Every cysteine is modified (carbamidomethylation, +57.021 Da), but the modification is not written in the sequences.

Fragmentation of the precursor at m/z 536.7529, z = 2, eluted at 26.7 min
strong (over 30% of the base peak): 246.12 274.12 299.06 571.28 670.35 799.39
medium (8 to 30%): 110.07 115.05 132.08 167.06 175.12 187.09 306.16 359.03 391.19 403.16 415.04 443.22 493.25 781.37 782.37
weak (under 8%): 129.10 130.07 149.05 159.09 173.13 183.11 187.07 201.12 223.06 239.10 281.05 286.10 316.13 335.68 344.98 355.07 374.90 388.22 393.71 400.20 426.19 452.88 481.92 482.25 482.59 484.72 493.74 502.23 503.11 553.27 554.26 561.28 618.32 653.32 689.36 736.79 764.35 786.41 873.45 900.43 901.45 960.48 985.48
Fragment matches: 175.12 is y1 +R, 306.16 is y2 +M, 443.22 is y3 +H, 571.28 is y4 +Q, 670.35 is y5 +V, 335.68 is y5^2+, 799.39 is y6 +E, 400.20 is y6^2+, 985.48 is y7 +W, 274.12 is b2 +SW, 403.16 is b3 +E, 502.23 is b4 +V, 426.19 is y3-NH3, 553.27 is y4-H2O, 554.26 is y4-NH3, 653.32 is y5-NH3, 781.37 is y6-H2O, 782.37 is y6-NH3, 391.19 is y6-H2O^2+, 484.72 is y7-NH3^2+, 246.12 is a2, 316.13 is internal WE, 110.07 is Imm-H, 159.09 is Imm-W
Peptide call: SWEVQHMR (prob. 99%)
Modifications: none
Formula: C46H69N15O13S
Precursor error: -0.7 ppm
Matched intensity: 62%
Protein: Protein transport protein Sec31B (SEC31B, Q9NQW1)
Position in protein: 337-344

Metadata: The biological material was derived from Homo sapiens. Proteolysis: trypsin. Ions fragmented via HCD.